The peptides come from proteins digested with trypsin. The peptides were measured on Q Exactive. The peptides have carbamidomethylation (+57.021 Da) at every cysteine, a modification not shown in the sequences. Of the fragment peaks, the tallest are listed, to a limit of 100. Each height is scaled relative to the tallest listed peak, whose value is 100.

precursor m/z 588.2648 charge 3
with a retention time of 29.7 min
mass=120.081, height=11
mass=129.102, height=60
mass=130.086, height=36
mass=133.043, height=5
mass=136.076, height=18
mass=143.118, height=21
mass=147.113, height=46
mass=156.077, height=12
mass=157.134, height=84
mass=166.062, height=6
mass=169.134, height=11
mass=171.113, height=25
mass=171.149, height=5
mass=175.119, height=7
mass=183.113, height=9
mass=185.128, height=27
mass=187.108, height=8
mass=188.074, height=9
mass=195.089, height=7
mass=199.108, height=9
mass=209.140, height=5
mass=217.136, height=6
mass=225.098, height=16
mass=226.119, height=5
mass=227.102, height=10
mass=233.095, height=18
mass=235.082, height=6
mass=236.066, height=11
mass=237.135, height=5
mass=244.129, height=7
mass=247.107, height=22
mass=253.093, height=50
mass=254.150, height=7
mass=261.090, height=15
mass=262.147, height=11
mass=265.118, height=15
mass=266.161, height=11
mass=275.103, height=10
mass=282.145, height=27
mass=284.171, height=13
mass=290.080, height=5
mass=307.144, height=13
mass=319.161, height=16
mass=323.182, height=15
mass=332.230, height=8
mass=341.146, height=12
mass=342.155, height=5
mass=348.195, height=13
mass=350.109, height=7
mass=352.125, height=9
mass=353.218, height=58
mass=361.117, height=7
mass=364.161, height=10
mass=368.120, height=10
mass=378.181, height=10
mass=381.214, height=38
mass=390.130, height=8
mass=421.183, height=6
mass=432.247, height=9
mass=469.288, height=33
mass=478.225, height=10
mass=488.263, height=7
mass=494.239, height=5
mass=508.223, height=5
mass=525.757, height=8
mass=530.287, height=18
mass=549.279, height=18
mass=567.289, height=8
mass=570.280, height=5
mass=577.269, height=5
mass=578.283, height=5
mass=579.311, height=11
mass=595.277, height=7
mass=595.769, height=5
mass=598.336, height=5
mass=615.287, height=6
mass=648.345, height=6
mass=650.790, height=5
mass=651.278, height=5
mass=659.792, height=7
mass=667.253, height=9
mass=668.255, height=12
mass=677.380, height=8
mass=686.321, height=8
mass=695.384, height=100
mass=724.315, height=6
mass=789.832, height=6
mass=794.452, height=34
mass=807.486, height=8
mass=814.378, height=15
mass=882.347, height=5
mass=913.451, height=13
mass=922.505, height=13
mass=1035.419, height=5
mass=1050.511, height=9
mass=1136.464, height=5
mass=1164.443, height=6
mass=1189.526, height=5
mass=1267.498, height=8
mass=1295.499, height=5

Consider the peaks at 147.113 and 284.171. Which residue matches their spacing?
A difference of 137.058 is observed; it matches histidine (H), residue mass 137.059.

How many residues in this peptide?
15 residues long.

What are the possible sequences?
ALMEESDNNRDGFHK (0.99)

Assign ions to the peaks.
120.081 -> Imm-F, 129.102 -> y(1)-18, 130.086 -> y(1)-17, 147.113 -> y(1), 157.134 -> a(2), 185.128 -> b(2), 266.161 -> y(2)-18, 284.171 -> y(2), 488.263 -> y(4), 494.239 -> y(8)^2+, 595.277 -> y(10)^2+, 650.790 -> y(11)-18^2+, 651.278 -> y(11)-17^2+, 659.792 -> y(11)^2+, 724.315 -> y(12)^2+, 789.832 -> y(13)^2+, 1189.526 -> y(10)
Probably co-isolated: LGSPENIHVQAHSESR (3+), giving 171.113 -> b(2), 175.119 -> y(1), 478.225 -> y(4), 615.287 -> y(5), 686.321 -> y(6), 814.378 -> y(7), 913.451 -> y(8), 1050.511 -> y(9)